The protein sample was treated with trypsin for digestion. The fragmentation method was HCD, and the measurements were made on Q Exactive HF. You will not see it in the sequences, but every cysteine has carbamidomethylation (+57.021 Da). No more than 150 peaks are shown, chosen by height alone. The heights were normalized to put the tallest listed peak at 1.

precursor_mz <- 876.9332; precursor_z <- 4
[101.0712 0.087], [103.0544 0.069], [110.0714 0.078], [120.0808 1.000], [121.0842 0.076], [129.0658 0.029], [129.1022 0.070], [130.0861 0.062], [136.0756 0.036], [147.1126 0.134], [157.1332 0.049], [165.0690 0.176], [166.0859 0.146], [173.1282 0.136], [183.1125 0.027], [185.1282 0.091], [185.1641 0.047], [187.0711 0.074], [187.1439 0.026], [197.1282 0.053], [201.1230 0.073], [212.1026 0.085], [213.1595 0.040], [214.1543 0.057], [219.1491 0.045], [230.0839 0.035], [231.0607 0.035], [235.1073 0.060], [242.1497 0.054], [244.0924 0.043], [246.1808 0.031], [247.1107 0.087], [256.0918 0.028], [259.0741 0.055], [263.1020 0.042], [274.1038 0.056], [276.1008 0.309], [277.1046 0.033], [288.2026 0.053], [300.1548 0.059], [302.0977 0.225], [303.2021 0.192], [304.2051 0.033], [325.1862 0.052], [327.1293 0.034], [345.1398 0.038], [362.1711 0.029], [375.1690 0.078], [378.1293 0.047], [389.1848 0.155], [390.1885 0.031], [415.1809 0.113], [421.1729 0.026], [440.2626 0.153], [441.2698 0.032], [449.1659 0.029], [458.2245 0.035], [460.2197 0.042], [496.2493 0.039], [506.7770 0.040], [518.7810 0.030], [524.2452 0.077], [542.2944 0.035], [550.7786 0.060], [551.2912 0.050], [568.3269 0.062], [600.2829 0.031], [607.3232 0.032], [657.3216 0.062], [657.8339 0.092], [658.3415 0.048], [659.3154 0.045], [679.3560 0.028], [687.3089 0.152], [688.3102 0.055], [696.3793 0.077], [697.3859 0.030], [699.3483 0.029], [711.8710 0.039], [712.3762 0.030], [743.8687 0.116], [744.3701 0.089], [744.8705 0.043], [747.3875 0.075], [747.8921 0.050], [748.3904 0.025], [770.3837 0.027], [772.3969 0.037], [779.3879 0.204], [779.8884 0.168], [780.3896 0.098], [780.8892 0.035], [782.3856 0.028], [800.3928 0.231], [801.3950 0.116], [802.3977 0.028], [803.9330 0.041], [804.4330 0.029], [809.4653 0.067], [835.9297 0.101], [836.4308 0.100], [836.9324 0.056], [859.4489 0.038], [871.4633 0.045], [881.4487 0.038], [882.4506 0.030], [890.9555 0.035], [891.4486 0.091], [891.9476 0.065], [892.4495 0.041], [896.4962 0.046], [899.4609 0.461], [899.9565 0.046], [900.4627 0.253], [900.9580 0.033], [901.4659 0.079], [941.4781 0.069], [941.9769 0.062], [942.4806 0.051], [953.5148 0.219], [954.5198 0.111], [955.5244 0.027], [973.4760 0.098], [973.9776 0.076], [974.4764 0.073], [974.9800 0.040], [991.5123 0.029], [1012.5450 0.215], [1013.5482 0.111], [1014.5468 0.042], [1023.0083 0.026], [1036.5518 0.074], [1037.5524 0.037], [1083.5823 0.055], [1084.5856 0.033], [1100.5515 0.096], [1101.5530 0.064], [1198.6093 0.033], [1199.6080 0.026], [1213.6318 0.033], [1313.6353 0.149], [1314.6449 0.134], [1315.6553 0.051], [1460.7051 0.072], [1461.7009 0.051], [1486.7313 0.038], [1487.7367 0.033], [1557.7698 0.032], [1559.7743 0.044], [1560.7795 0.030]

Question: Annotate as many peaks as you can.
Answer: imm Q (101.07) | imm H (110.07) | imm F (120.08) | imm F isotope (121.08) | internal AG (129.07) | y1-H2O (129.10) | y1-NH3 (130.09) | imm Y (136.08) | y1 (147.11) | internal LA-CO (157.13) | a2 (173.13) | b2-H2O (183.11) | internal LA (185.13) | internal LV-CO (185.16) | internal AD (187.07) | b2 (201.12) | internal LV (213.16) | internal QL-CO (214.15) | internal DD (231.06) | internal DF-CO (235.11) | internal QL (242.15) | internal AGD (244.09) | y2 (246.18) | internal VM(+15.99) (247.11) | internal GDT-H2O (256.09) | internal DF (263.10) | internal GDT (274.10) | internal M(+15.99)Q (276.10) | internal M(+15.99)Q isotope (277.10) | internal LAD (300.15) | internal ADD (302.10) | y3 (303.20) | y3 isotope (304.21) | internal AGDT (345.14) | internal DFV (362.17) | internal VM(+15.99)Q (375.17) | internal DDF (378.13) | internal M(+15.99)QL (389.18) | internal M(+15.99)QL isotope (390.19) | internal IADD (415.18) | y4 (440.26) | y4 isotope (441.27) | internal ADDF (449.17) | internal M(+15.99)QLA (460.22) | y14 3+ (496.25) | b9 2+ (506.78) | y10-CH4SO 2+ (518.78) | b5 (524.25) | b10 2+ (542.29) | y10 2+ (550.78) | y5-NH3 (551.29) | y11 2+ (607.32) | b12 2+ (657.32) | a6 (659.32) | y6-NH3 (679.36) | b6 (687.31) | b6 isotope (688.31) | y6 (696.38) | y6 isotope (697.39) | y14-CH4SO 2+ (711.87) | y14-CH4SO 2+ isotope (712.38) | y14 2+ (743.87) | y14 2+ isotope (744.37) | y14 2+ 2nd isotope (744.87) | y15-CH4SO 2+ (747.39) | y15-CH4SO 2+ isotope (747.89) | y15-CH4SO 2+ 2nd isotope (748.39) | y15-H2O 2+ (770.38) | a7 (772.40) | y15 2+ (779.39) | y15 2+ isotope (779.89) | y15 2+ 2nd isotope (780.39) | y15 2+ 3rd isotope (780.89) | b7-H2O (782.39) | b7 (800.39) | b7 isotope (801.40) | b7 2nd isotope (802.40) | y16-CH4SO 2+ (803.93) | y16-CH4SO 2+ isotope (804.43) | y7 (809.47) | y16 2+ (835.93) | y16 2+ isotope (836.43) | y16 2+ 2nd isotope (836.93) | a8 (871.46) | b8-H2O (881.45) | b8-H2O isotope (882.45) | y17-H2O 2+ (890.96) | y17-NH3 2+ (891.45) | y17-NH3 2+ isotope (891.95) | y17-NH3 2+ 2nd isotope (892.45) | y8 (896.50) | b8 (899.46) | b8 isotope (900.46) | b8 2nd isotope (901.47) | y18-CH4SO 2+ (941.48) | y18-CH4SO 2+ isotope (941.98) | y18-CH4SO 2+ 2nd isotope (942.48) | y9 (953.51) | y9 isotope (954.52) | y9 2nd isotope (955.52) | y18 2+ (973.48) | y18 2+ isotope (973.98) | y18 2+ 2nd isotope (974.48) | y18 2+ 3rd isotope (974.98) | b9 (1012.55) | b9 isotope (1013.55) | b9 2nd isotope (1014.55) | y19 2+ (1023.01) | y10-CH4SO (1036.55) | y10-CH4SO isotope (1037.55) | b10 (1083.58) | b10 isotope (1084.59) | y10 (1100.55) | y10 isotope (1101.55) | b11 (1198.61) | b11 isotope (1199.61) | y11 (1213.63) | b12 (1313.64) | b12 isotope (1314.64) | b12 2nd isotope (1315.66) | b13 (1460.71) | b13 isotope (1461.70) | y14 (1486.73) | y14 isotope (1487.74) | y15 (1557.77) | b14 (1559.77) | b14 isotope (1560.78)

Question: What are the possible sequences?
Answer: SLADHYLVIADDFVM(+15.99)QLAGDTLM(+15.99)GSLQQHGVK
Confidence: high

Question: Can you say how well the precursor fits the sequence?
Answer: Calculated m/z 876.9339 implies an error of -0.8 ppm.

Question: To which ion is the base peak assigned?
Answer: The ion at m/z 120.0808 is imm F, corresponding to the immonium ion of phenylalanine.